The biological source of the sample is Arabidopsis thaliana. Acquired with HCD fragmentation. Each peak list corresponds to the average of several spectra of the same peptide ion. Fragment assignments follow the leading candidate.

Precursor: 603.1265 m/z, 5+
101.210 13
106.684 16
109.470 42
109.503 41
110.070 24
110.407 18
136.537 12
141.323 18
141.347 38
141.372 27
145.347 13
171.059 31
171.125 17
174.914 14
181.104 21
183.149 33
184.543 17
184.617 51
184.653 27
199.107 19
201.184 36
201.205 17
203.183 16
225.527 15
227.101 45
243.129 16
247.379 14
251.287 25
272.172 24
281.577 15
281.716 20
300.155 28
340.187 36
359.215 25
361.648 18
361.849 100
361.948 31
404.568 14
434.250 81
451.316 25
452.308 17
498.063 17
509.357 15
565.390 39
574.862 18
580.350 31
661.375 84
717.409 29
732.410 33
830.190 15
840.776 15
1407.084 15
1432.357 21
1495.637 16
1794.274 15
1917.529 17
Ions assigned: 451.316 -> y1; 580.350 -> y2; 717.409 -> y3; 359.215 -> y3 2+; 434.250 -> b1; 661.375 -> b3; 732.410 -> b4; 300.155 -> internal IAD; 340.187 -> internal PLE; 110.070 -> imm(H)
Peptide call: [iTRAQ8plex]-Q[Deamidated]LNAPLEEVDPEIADIIEHEK[iTRAQ8plex]
Est. probability: 85%
Modified residues: an iTRAQ 8-plex tag on the N-terminus, deamidation on Q1 and an iTRAQ 8-plex tag on K21
Elemental formula: C119[13C]14H215N31[15N]2O45
Theoretical neutral mass: 3010.5960 Da
Explained intensity: 27%
Backbone bonds with an ion: 6 of 20
Protein match: Serine hydroxymethyltransferase 1, mitochondrial (SHM1, Q9SZJ5)
Protein positions: 50-70